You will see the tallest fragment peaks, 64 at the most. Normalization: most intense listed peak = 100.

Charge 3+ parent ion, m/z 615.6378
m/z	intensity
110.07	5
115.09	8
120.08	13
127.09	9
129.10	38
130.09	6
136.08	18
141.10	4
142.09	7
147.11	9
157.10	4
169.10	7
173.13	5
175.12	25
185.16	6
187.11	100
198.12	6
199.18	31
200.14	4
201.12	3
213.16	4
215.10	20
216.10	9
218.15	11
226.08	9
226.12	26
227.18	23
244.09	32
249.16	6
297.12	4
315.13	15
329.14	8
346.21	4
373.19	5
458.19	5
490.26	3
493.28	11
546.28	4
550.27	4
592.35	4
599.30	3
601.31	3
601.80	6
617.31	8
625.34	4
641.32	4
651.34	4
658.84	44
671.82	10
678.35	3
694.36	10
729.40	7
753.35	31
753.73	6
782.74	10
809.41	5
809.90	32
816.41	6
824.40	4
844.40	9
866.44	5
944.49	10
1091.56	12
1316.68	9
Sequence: DVNEAPQFSQHVFQAK
Conf.: 0.99
Molecular formula: C82H121N23O26; Monoisotopic mass: 1843.8853 Da; Backbone bonds with an ion: 12 of 15; Organism: Homo sapiens; Measured neutral mass: 1843.892 Da; Order not shown by the fragments: D1-V2, P6-Q7, S9-Q10
Peak labels:
147.11  y1
218.15  y2
346.21  y3
493.28  y4
592.35  y5
729.40  y6
944.49  y8
1091.56  y9
546.28  y9++
1316.68  y11
658.84  y11++
694.36  y12++
215.10  b2
329.14  b3
458.19  b4
129.10  y1-H2O
130.09  y1-NH3
200.14  y2-H2O
201.12  y2-NH3
601.31  y10-H2O++
601.80  y10-NH3++
187.11  a2
141.10  AP-CO internal
169.10  AP internal
198.12  PQ-CO internal
216.10  SQ internal
226.08  NE-H2O internal
226.12  PQ internal
244.09  NE internal
297.12  NEA-H2O internal
315.13  NEA internal
373.19  PQF internal
110.07  imm(H)
120.08  imm(F)

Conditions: This sample is of Homo sapiens origin. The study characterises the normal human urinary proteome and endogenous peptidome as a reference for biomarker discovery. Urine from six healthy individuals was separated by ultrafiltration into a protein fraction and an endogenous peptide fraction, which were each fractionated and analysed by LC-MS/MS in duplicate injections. Sample details: material: urine; clinical group: healthy; extract: protein fraction (ultrafiltration retentate, digested); fraction: fraction 6; method: LC-MS/MS, Q Exactive. Dissociation method: HCD.